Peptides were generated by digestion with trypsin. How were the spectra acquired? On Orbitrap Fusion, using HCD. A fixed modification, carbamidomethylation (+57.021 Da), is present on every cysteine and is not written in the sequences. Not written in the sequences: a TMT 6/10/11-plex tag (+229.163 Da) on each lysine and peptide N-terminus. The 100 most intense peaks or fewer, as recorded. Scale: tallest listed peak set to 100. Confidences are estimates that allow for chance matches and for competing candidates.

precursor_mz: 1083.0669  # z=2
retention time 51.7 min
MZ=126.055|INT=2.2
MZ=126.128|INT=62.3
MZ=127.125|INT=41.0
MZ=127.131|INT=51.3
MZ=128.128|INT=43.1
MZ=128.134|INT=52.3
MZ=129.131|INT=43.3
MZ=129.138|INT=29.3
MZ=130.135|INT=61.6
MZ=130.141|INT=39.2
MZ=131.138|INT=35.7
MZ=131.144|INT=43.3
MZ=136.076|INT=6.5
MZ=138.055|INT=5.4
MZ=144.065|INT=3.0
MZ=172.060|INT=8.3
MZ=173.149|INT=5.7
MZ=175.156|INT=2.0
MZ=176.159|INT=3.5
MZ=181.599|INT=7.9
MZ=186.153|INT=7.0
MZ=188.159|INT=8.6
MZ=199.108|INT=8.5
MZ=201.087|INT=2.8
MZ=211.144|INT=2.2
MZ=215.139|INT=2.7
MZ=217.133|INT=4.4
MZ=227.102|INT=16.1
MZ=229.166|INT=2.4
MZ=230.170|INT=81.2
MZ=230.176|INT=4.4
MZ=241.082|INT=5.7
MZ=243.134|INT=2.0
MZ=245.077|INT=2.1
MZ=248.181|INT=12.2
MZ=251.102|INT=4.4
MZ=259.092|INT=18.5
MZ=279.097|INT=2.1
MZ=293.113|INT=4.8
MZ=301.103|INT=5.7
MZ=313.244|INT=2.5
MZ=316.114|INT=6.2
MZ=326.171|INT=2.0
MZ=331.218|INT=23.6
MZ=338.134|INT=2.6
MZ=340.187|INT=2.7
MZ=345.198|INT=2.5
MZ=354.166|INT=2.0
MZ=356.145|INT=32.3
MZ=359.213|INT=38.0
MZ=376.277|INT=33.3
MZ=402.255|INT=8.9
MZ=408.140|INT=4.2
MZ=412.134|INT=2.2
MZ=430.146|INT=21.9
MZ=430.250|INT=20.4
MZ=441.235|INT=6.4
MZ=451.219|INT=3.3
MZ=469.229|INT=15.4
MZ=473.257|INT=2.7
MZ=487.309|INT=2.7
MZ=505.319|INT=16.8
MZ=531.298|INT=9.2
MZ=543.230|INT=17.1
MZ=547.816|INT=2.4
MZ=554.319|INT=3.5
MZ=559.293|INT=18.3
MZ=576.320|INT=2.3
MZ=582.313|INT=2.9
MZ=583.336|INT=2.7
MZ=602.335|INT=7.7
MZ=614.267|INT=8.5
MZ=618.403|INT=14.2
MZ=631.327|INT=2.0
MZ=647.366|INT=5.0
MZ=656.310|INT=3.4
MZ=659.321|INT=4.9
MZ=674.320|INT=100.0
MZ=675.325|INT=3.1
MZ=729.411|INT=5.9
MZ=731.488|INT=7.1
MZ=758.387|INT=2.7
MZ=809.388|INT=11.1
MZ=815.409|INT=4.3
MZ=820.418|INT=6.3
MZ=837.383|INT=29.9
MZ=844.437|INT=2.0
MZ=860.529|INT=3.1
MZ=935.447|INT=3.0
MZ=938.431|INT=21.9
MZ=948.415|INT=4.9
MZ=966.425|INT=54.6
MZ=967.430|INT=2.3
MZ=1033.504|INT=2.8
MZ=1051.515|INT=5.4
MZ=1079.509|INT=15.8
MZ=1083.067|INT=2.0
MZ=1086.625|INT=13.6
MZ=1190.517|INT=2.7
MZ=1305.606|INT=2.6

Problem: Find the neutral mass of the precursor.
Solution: Applying (m/z − 1.00728) × 2 yields 2164.119 Da.

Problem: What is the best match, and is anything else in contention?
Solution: EAEDYELPEEILEK (99%)

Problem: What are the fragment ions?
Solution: 126.128 reporter | 127.125 reporter | 127.131 reporter | 128.128 reporter | 128.134 reporter | 129.131 reporter | 129.138 reporter | 130.135 reporter | 130.141 reporter | 131.138 reporter | 131.144 reporter | 136.076 immonium Y | 199.108 PE-CO internal | 201.087 AE internal | 211.144 LP internal | 215.139 EL-CO internal | 227.102 PE internal | 230.170 whole tag | 241.082 EE-H2O internal | 243.134 EL internal | 245.077 ED internal | 251.102 DY-CO internal | 259.092 EE internal | 279.097 DY internal | 293.113 YE internal | 316.114 AED internal | 331.218 a1 | 338.134 PEE-H2O internal | 340.187 ELP internal | 356.145 PEE internal | 359.213 b1 | 376.277 y1 | 402.255 a2 | 408.140 EDY internal | 430.250 b2 | 469.229 ELPE internal | 487.309 y2-H2O | 505.319 y2 | 531.298 a3 | 559.293 b3 | 582.313 PEEIL internal | 618.403 y3 | 656.310 b4-H2O | 674.320 b4 | 675.325 b4 isotope | 731.488 y4 | 809.388 a5 | 837.383 b5 | 860.529 y5 | 938.431 a6 | 948.415 b6-H2O | 966.425 b6 | 967.430 b6 isotope | 1051.515 a7 | 1079.509 b7 | 1083.067 p²⁺ | 1086.625 y7 | 1305.606 b9

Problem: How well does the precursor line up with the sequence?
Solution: m/z calculated: 1083.0669. Resulting error: 0.0 ppm.